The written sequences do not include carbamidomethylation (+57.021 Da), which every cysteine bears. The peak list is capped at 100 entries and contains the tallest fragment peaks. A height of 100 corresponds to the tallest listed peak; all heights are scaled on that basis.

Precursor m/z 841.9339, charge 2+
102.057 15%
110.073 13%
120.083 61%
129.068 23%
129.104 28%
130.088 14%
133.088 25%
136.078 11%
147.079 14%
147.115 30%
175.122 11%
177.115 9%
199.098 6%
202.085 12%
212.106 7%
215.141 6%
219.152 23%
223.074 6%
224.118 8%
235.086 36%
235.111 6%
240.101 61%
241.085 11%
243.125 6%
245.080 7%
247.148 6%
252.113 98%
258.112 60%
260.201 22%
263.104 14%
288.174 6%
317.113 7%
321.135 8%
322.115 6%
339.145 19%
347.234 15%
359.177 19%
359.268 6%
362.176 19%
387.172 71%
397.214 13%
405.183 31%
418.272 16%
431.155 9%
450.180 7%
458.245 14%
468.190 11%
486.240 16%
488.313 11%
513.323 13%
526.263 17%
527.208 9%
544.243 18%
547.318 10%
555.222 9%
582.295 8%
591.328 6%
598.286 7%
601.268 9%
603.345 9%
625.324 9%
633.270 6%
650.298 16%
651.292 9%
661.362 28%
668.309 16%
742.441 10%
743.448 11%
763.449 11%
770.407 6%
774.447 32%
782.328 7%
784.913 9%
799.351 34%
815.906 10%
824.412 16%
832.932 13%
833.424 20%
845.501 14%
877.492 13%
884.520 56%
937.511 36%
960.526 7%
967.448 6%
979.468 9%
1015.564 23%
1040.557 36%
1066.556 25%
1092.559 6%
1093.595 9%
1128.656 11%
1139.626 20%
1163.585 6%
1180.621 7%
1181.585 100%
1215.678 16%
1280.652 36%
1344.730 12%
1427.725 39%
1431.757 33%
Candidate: NHSESLMPAIDEVIK - 99%
PTMs: none
Formula: C72H119N19O25S
Monoisotopic mass: 1681.8345 Da
Mass error: +11.1 ppm
Matched intensity: 35%
Bonds covered: 13 of 14
Taxon: Carnobacterium divergens
Neutral mass: 1681.853 Da
Fragment assignments: 102.057 immonium E | 110.073 immonium H | 129.104 y1-H2O | 130.088 y1-NH3 | 147.115 y1 | 224.118 a2 | 235.086 b2-NH3 | 252.113 b2 | 260.201 y2 | 321.135 b3-H2O | 322.115 b3-NH3 | 339.145 b3 | 359.268 y3 | 397.214 int. PAID | 450.180 b4-H2O | 468.190 b4 | 488.313 y4 | 555.222 b5 | 598.286 b11++ | 603.345 y5 | 625.324 int. PAIDEV | 650.298 b6-H2O | 668.309 b6 | 782.328 b7-NH3 | 784.913 y14++ | 799.351 b7 | 832.932 precursor-H2O++ | 833.424 precursor-NH3++ | 884.520 y8 | 967.448 b9 | 1015.564 y9 | 1128.656 y10 | 1215.678 y11 | 1344.730 y12 | 1431.757 y13
Looks chimeric with: EQFVDEYLNEASIK, charge 2, m/z 842.92; its peaks: 258.112 b2 | 347.234 y3 | 405.183 b3 | 418.272 y4 | 547.318 y5 | 661.362 y6 | 774.447 y7 | 937.511 y8 | 1066.556 y9 | 1181.585 y10 | 1280.652 y11 | 1427.725 y12

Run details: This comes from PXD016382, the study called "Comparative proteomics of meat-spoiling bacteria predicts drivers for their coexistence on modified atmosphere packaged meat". The sample: material: bacterial cells; medium: meat simulation medium; time: exponential growth phase. The peptides come from proteins digested with trypsin. Instrument used: Q Exactive HF-X. Fragmentation used: HCD.